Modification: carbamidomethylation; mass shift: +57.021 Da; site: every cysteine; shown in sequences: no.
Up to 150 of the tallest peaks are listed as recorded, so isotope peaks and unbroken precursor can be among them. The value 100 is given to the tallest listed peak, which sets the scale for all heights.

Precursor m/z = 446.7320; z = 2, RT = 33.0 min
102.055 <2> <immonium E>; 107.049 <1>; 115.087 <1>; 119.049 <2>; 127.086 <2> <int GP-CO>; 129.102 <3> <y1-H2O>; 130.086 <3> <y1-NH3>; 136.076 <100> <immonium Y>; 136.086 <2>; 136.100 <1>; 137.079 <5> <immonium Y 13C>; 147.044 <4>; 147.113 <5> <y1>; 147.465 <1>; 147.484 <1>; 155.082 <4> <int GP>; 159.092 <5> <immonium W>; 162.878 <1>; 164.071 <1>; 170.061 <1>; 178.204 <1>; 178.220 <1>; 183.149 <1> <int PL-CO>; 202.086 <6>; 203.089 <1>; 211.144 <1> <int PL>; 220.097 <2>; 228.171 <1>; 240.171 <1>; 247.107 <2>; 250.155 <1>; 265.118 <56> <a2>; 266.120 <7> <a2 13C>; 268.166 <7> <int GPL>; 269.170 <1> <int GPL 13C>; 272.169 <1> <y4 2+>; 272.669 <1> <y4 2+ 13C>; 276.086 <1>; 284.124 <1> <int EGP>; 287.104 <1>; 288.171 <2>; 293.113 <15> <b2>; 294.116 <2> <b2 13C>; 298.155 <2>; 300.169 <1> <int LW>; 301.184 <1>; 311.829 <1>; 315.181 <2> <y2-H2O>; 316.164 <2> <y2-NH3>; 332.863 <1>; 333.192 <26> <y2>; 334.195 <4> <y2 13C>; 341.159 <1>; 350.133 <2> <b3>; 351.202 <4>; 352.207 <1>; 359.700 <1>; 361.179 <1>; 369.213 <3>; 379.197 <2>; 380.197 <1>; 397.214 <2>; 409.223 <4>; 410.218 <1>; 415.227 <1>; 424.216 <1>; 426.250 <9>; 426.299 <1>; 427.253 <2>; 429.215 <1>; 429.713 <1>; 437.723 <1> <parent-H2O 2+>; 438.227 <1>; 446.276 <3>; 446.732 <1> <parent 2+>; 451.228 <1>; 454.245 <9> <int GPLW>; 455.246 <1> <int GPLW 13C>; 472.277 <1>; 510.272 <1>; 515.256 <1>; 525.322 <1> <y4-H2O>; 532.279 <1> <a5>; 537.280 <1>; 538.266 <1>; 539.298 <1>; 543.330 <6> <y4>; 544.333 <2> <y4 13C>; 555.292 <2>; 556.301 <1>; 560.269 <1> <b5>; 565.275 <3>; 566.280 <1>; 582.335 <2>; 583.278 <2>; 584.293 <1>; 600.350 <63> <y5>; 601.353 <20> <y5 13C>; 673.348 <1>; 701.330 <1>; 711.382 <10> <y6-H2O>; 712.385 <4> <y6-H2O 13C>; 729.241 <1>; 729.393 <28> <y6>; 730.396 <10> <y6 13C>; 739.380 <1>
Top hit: YEGPLWK
Conf.: confident, 98%
Modified residues: none | Chemical formula: C44H61N9O11 | Matched intensity: 84% | Bonds covered: 5 of 6 | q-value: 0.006

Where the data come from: The sample: run type: standard; material: synthetic tryptic peptide pool. Instrument: Orbitrap Fusion ETD (fragmentation by HCD). Material: synthetic peptides.